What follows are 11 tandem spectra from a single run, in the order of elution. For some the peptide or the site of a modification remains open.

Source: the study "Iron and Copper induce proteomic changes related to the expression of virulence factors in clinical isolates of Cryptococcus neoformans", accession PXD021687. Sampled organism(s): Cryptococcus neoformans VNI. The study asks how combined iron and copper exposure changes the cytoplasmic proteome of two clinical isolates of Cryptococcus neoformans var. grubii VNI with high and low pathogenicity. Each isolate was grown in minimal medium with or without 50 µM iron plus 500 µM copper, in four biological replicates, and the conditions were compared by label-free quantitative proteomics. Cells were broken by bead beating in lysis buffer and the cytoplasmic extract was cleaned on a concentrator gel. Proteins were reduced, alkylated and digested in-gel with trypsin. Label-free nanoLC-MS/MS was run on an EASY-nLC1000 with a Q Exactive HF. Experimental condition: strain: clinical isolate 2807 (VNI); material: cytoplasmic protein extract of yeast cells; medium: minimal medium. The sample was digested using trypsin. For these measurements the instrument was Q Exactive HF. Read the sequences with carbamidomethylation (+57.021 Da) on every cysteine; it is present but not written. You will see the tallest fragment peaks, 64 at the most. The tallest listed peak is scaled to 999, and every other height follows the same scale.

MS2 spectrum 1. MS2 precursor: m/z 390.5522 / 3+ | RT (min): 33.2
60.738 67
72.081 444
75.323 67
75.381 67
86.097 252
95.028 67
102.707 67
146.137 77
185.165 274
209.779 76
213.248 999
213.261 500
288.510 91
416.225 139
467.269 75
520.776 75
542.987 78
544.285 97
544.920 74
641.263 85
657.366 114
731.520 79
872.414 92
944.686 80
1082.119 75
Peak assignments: 416.225 is y4; 544.285 is y5; 657.366 is y6; 185.165 is a2; 72.081 is Imm-V; 86.097 is Imm-L/I
Best candidate: VIYHIQPSGR
Certainty: 90%
Alternatives: none
PTMs: none
Elemental formula: C53H84N16O14
Cleavages seen: 3 of 9

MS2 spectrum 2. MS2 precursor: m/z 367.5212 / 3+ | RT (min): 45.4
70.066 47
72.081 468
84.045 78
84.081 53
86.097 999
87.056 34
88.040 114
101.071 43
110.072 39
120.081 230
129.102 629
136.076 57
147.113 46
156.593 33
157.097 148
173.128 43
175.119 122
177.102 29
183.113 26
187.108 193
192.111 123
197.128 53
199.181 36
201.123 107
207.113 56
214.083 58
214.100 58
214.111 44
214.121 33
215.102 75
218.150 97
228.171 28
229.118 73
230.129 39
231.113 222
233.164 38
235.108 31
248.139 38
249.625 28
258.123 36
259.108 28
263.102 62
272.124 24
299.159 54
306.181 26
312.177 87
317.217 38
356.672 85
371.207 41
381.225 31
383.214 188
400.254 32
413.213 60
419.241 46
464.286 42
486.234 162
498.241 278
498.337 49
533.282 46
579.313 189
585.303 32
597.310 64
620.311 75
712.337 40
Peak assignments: 175.119 is y1; 312.177 is y2; 156.593 is y2²⁺; 383.214 is y3; 192.111 is y3²⁺; 498.241 is y4; 249.625 is y4²⁺; 597.310 is y5; 299.159 is y5²⁺; 712.337 is y6; 356.672 is y6²⁺; 413.213 is y7²⁺; 258.123 is b2-H2O; 259.108 is b2-NH3; 371.207 is b3-H2O; 486.234 is b4-H2O; 585.303 is b5-H2O; 101.071 is a1; 248.139 is a2; 187.108 is internal DV-CO; 201.123 is internal LD-CO; 215.102 is internal DV; 229.118 is internal LD; 72.081 is Imm-V; 84.045 is Imm-Q-NH3; 86.097 is Imm-L/I; 88.040 is Imm-D; 110.072 is Imm-H; 120.081 is Imm-F
Best candidate: QFLDVDAHR
Certainty: 99%
Alternatives: none
PTMs: none
Elemental formula: C48H73N15O15
Cleavages seen: 7 of 8

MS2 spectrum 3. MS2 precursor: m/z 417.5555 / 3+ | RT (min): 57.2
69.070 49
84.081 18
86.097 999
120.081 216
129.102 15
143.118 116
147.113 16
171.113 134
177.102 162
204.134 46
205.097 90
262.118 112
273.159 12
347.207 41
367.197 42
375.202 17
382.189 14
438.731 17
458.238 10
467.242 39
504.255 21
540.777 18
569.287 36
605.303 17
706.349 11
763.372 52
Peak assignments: 147.113 is y1; 204.134 is y2; 367.197 is y3; 504.255 is y4; 605.303 is y5; 706.349 is y6; 763.372 is y7; 382.189 is y7²⁺; 438.731 is y8²⁺; 467.242 is y9²⁺; 540.777 is y10²⁺; 569.287 is y11²⁺; 171.113 is b2; 375.202 is b4; 129.102 is y1-H2O; 458.238 is y9-H2O²⁺; 143.118 is a2; 347.207 is a4; 177.102 is internal GF-CO; 205.097 is internal GF; 262.118 is internal GFG; 84.081 is Imm-K-NH3; 86.097 is Imm-L/I; 120.081 is Imm-F
Best candidate: IGFGLGTTHYGK
Certainty: 99%
Alternatives: none
PTMs: none
Elemental formula: C58H87N15O16
Cleavages seen: 11 of 11

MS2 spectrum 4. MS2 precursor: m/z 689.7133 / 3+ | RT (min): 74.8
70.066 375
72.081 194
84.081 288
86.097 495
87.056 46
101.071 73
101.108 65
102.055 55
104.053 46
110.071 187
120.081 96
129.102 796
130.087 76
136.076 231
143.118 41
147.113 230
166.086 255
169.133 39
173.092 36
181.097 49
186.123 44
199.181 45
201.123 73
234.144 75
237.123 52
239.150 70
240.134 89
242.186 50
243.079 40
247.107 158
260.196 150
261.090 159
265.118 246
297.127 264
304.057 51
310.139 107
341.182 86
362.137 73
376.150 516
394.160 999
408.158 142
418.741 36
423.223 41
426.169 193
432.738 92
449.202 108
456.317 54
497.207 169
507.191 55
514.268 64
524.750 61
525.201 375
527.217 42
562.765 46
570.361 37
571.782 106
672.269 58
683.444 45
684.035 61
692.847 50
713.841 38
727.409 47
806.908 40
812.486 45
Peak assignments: 147.113 is y1; 260.196 is y2; 456.317 is y4; 570.361 is y5; 683.444 is y6; 812.486 is y7; 727.409 is b7; 432.738 is b8²⁺; 514.268 is b9²⁺; 571.782 is b10²⁺; 692.847 is b12²⁺; 129.102 is y1-H2O; 130.087 is y1-NH3; 242.186 is y2-H2O; 239.150 is b2-H2O; 240.134 is b2-NH3; 120.081 is b2-H2O²⁺; 101.108 is a1; 684.035 is precursor-NH3³⁺; 70.066 is Imm-P; 72.081 is Imm-V; 84.081 is Imm-K-NH3; 86.097 is Imm-L/I; 87.056 is Imm-N; 101.071 is Imm-Q; 102.055 is Imm-E; 110.071 is Imm-H; 136.076 is Imm-Y
Best candidate: KQGLSVNHYDIEINPVIK
Certainty: 99%
Alternatives: none
PTMs: none
Elemental formula: C93H151N25O28
Cleavages seen: 10 of 17

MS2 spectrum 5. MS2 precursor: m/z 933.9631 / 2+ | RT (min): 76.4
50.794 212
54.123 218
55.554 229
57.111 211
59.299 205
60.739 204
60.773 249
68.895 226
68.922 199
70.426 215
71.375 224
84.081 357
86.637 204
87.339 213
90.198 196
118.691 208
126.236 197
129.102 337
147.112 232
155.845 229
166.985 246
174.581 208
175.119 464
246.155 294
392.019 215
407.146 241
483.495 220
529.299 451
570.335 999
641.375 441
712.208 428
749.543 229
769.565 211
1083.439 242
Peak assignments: 175.119 is y1; 246.155 is y2; 570.335 is y6; 641.375 is y7; 529.299 is b5; 84.081 is Imm-K-NH3
Best candidate: KGTELFCENFAPAGVAR
Certainty: 90%
Alternatives: none
PTMs: only the fixed ones
Elemental formula: C82H127N23O25S
Cleavages seen: 5 of 16

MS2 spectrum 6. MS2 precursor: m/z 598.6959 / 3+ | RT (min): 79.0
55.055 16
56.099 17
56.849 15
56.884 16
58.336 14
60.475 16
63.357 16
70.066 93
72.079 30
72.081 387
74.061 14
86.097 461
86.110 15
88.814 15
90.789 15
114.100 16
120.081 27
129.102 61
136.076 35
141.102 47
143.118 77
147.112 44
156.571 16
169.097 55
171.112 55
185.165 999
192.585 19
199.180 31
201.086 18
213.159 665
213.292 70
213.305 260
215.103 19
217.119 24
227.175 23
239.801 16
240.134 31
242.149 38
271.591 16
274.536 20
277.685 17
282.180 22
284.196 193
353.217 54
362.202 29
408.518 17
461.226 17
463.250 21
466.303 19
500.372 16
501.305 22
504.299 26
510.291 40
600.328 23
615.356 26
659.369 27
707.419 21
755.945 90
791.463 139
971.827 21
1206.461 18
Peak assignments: none made
Best candidate: no peptide assigned

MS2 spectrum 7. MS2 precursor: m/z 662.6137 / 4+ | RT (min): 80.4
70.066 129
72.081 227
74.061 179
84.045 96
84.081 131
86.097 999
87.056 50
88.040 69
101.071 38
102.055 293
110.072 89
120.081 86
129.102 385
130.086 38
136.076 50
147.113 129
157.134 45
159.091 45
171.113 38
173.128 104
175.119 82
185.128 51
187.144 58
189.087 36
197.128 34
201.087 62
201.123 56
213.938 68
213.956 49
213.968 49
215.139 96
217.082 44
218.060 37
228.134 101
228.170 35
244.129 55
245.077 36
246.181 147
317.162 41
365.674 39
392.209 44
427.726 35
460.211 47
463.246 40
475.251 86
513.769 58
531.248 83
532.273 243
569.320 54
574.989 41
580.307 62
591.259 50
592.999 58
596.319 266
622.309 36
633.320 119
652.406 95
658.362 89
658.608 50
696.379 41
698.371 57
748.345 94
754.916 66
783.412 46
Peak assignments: 175.119 is y1; 696.379 is y6; 783.412 is y7; 392.209 is y7²⁺; 427.726 is y8²⁺; 463.246 is y9²⁺; 513.769 is y10²⁺; 580.307 is y17³⁺; 228.170 is b2; 698.371 is b13²⁺; 754.916 is b14²⁺; 574.989 is b16³⁺; 658.362 is precursor-NH3⁴⁺; 244.129 is internal TAA; 70.066 is Imm-P; 72.081 is Imm-V; 74.061 is Imm-T; 84.045 is Imm-Q-NH3; 84.081 is Imm-K-NH3; 86.097 is Imm-L/I; 87.056 is Imm-N; 88.040 is Imm-D; 101.071 is Imm-Q; 110.072 is Imm-H; 120.081 is Imm-F; 658.608 is precursor-NH3⁴⁺ iso1
Best candidate: KVGQVIFHPTSSNLLTAASGDHLVR
Certainty: 90%
Alternatives: none
PTMs: none
Elemental formula: C117H191N35O35
Cleavages seen: 10 of 24
Apparently also in the isolation window: KPIEAILNEFKGNEDAEDTGGGDVK/4 at m/z 662.33, with 147.113 is y1; 246.181 is y2; 475.251 is y5; 532.273 is y6; 633.320 is y7; 652.406 is b6; 748.345 is y8

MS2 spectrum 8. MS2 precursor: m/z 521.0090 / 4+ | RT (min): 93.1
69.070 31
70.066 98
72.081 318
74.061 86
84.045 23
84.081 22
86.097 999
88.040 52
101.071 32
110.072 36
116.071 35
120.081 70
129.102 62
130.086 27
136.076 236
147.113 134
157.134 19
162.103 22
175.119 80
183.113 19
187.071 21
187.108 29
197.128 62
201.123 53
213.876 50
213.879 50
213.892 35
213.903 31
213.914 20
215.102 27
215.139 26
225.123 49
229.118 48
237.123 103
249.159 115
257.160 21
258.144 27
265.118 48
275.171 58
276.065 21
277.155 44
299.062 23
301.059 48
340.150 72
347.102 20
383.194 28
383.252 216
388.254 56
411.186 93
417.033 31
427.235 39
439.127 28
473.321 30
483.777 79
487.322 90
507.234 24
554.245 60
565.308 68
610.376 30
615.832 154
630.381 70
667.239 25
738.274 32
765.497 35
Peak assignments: 175.119 is y1; 473.321 is y4; 610.376 is y5; 427.235 is y7²⁺; 483.777 is y8²⁺; 565.308 is y9²⁺; 615.832 is y10²⁺; 229.118 is b2; 667.239 is b5; 738.274 is b6; 201.123 is a2; 187.071 is internal DA; 197.128 is internal IT-H2O; 215.139 is internal IT; 237.123 is internal TY-CO; 249.159 is internal YL-CO; 265.118 is internal TY; 276.065 is internal CD; 277.155 is internal YL; 347.102 is internal CDA; 439.127 is internal DYC; 74.061 is Imm-T; 84.045 is Imm-E-H2O; 84.081 is Imm-K-NH3; 86.097 is Imm-L/I; 88.040 is Imm-D; 110.072 is Imm-H; 136.076 is Imm-Y
Best candidate: LDYCDAITYLNEHGIKR
Certainty: 99%
Alternatives: none
PTMs: only the fixed ones
Elemental formula: C91H141N25O29S
Cleavages seen: 10 of 16

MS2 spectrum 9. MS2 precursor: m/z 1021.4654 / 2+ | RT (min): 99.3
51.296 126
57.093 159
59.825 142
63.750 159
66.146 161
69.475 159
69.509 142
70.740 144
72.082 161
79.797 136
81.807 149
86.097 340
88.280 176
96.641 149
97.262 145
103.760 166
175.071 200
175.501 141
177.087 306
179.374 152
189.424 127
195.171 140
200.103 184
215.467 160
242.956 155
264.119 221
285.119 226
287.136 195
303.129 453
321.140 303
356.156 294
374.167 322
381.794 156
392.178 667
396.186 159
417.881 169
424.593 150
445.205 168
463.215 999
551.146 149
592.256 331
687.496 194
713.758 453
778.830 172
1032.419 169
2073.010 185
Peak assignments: 177.087 is y2; 264.119 is y3; 321.140 is y4; 392.178 is y5; 463.215 is y6; 592.256 is y7; 303.129 is y4-H2O; 374.167 is y5-H2O; 445.205 is y6-H2O; 175.071 is a2; 200.103 is internal AAG; 287.136 is internal AAGS; 86.097 is Imm-L/I
Best candidate: SDDEASKQYLAELEAAGSSA
Certainty: 90%
Alternatives: none
PTMs: none
Elemental formula: C84H132N22O37
Cleavages seen: 6 of 19

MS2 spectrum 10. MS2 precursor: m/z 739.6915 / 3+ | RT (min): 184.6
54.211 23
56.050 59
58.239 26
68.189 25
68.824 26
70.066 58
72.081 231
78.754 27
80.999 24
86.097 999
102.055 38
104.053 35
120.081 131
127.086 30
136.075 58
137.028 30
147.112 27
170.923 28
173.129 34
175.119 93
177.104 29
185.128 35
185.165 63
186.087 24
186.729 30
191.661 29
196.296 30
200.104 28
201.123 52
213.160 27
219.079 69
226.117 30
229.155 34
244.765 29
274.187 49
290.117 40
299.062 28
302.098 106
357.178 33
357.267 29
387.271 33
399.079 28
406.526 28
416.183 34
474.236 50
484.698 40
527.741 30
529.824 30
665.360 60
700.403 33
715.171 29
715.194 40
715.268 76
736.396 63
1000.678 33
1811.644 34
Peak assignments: 175.119 is y1; 274.187 is y2; 387.271 is y3; 665.360 is y5; 736.396 is y6; 219.079 is b2; 290.117 is b3; 474.236 is b5; 226.117 is b3-CH4SO; 185.128 is internal AL; 185.165 is internal LV-CO; 213.160 is internal LV; 72.081 is Imm-V; 86.097 is Imm-L/I; 104.053 is Imm-M; 136.075 is Imm-Y
Best candidate: M[+15.9949]AAALTMDM[+15.9949]LATDIADYLVR
Certainty: 65%
Alternatives: M[+15.9949]AAALTM[+15.9949]DMLATDIADYLVR 25%
These differ only in where the modification sits.

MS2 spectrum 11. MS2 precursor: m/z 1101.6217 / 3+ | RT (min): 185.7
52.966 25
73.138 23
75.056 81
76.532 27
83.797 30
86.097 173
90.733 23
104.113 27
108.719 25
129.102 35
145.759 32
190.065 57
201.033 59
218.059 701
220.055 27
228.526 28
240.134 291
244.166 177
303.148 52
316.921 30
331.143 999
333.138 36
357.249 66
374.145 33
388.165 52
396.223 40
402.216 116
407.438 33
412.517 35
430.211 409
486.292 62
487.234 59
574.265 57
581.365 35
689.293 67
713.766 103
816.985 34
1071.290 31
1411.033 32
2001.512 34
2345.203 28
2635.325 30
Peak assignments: 244.166 is y2; 357.249 is y3; 218.059 is b2; 331.143 is b3; 430.211 is b4; 487.234 is b5; 574.265 is b6; 689.293 is b7; 129.102 is y1-H2O; 190.065 is a2; 303.148 is a3; 402.216 is a4; 86.097 is Imm-L/I
Best candidate: GCIVGSDIGVLAVAIVKQGANELPGLTDVVLPK
Certainty: 90%
Alternatives: none
PTMs: only the fixed ones
Elemental formula: C147H252N38O45S
Cleavages seen: 8 of 32